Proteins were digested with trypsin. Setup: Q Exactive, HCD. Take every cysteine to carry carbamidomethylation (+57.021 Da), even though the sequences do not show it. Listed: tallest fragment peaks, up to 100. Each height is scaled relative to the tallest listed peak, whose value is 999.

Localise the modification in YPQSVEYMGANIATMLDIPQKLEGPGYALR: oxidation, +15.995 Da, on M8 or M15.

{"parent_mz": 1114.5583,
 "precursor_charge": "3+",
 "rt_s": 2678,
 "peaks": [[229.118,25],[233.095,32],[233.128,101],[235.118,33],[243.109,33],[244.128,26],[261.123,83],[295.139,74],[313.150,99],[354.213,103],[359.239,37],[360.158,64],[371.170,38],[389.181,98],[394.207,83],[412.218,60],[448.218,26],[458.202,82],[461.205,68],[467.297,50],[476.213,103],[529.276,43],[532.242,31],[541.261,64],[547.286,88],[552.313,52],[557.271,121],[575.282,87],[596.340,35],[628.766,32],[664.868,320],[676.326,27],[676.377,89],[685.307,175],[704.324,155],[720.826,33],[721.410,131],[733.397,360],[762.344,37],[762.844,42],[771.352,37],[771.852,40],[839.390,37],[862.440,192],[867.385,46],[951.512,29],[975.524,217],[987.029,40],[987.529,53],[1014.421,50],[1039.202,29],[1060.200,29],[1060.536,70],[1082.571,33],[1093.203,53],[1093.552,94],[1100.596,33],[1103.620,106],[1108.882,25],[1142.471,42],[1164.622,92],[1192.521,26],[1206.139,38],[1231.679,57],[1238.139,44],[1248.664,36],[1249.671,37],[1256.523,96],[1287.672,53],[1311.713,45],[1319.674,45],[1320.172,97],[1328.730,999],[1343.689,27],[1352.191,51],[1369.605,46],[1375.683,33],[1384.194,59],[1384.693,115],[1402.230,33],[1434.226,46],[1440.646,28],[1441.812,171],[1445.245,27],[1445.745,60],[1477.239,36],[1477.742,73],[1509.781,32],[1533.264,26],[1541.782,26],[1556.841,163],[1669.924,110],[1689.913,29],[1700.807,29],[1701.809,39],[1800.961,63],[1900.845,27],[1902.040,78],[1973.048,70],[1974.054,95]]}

y(22) 2+ at 1164.622, b(11) at 1256.523 and y(18) at 1973.048 will fit M8 but will not fit M15. The modification is placed on M8, which gives YPQSVEYM(ox)GANIATMLDIPQKLEGPGYALR.

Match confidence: fairly confident, 90%
Alternative assignments: PYQSVEYM(ox)GANIATMLDIPQKLEGPGYALR (doubtful, 10%)
Peak assignments (top candidate):
ion	m/z
y(12)	1328.730
y(7)	733.397
y(12) 2+	664.868
y(9)	975.524
y(8)	862.440
y(13)	1441.812
y(14)	1556.841
b(6)	704.324
y(13) 2+	721.410
b(5)-H2O	557.271
y(25) 2+ isotope	1384.693
y(15)	1669.924
y(10)	1103.620
b(4)	476.213
internal-PQK	354.213
a(2)	233.128
internal-PQS	313.150
b(3)	389.181
y(24) 2+ isotope	1320.172
b(11)	1256.523
y(18) isotope	1974.054
y(22) 2+	1164.622
y(6)	676.377
a(5)	547.286
b(5)	575.282
b(2)	261.123
b(4)-H2O	458.202
internal-PQS-H2O	295.139
y(27) 2+ isotope	1477.742
y(29) 3+ isotope	1060.536
y(18)	1973.048
internal-TMLD	461.205
internal-PQSVE	541.261
internal-MLD	360.158
y(16)	1800.961
y(27)-CH4SO 2+ isotope	1445.745
internal-PQSV	412.218
y(25) 2+	1384.194
y(11)	1231.679
y(18) 2+ isotope	987.529
y(24)-CH4SO 2+	1287.672
y(10) 2+	552.313
y(25)-CH4SO 2+	1352.191
internal-IPQK	467.297
b(8)	1014.421
b(12)	1369.605
b(7)	867.385
y(24) 2+	1319.674
y(12)-NH3	1311.713
y(23) 2+	1238.139
b(10)	1142.471
y(18) 2+	987.029
y(23)-CH4SO 2+	1206.139
b(3)-H2O	371.170
a(7)	839.390
y(3)	359.239
y(27) 2+	1477.239
internal-PQKLE	596.340
y(25)-NH3 2+	1375.683
y(20) 2+	1100.596
internal-GAN	243.109
internal-TM	233.095
y(29) 3+	1060.200
y(17) 2+	951.512
b(13)	1440.646
b(17)	1900.845
a(6)	676.326
y(27)-CH4SO 2+	1445.245
a(4)	448.218
b(11)-CH4SO	1192.521
prec-NH3 3+	1108.882
internal-VE	229.118